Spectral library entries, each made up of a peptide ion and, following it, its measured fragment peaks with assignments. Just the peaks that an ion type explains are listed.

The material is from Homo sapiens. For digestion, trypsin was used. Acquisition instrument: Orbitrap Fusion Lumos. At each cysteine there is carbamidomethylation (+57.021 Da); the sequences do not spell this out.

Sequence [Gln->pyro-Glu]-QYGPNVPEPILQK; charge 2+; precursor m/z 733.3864
129.102	205	y1-18
130.086	79	y1-17
136.075	315	immonium Y
147.112	233	y1
258.144	104	y2-17
269.123	390	int(GPN)
275.172	94	y2
324.228	96	int(PIL)
388.256	185	y3
437.240	129	int(PEPI)
543.219	173	b5
550.320	100	int(PEPIL)
598.392	404	y5
642.288	410	b6
678.382	98	int(PEPILQ)
824.485	999	y7
How sure: 99%